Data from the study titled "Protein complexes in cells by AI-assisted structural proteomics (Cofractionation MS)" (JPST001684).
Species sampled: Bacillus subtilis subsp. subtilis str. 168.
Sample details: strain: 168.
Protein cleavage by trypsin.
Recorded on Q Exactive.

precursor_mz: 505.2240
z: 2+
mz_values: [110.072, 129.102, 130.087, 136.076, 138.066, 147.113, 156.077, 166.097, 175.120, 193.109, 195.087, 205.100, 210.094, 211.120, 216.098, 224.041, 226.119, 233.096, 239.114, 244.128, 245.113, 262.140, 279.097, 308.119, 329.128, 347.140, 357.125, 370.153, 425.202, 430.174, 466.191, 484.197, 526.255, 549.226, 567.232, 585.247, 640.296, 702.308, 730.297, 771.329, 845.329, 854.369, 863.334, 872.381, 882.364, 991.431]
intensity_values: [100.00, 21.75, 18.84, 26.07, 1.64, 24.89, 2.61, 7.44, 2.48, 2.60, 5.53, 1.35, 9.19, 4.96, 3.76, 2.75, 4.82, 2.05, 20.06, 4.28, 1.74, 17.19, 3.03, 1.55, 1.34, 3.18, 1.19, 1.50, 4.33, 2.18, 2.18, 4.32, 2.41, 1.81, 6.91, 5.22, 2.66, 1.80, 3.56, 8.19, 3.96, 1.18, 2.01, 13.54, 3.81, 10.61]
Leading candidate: HTMNTYDK, firm, 99%
Modified residues: none
Precursor error: -0.0 ppm
Backbone bonds with an ion: 7 of 7
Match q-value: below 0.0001
Protein: FMN reductase (NADPH) (nfrA1, P39605)
Organism: Bacillus subtilis
Observed mass: 1008.433 Da
Order taken from the database: none
Fragment ions:
- Imm-H, 110.07
- Imm-Y, 136.08
- y1, 147.11
- y1-H2O, 129.10
- b2, 239.11
- y1-NH3, 130.09
- y2, 262.14
- y7, 872.38
- y6, 771.33
- b5-H2O, 567.23
- b5, 585.25
- a2, 211.12
- y3, 425.20
- b4, 484.20
- y2-H2O, 244.13
- b7-H2O, 845.33
- NT internal, 216.10
- b6-H2O, 730.30
- TMN internal, 347.14
- YD internal, 279.10
- y5, 640.30
- y4, 526.26
- b4-H2O, 466.19
- TM internal, 233.10
- b7, 863.33
- y2-NH3, 245.11
- b3, 370.15
- TM-CO internal, 205.10
- TMN-H2O internal, 329.13
- y7-H2O, 854.37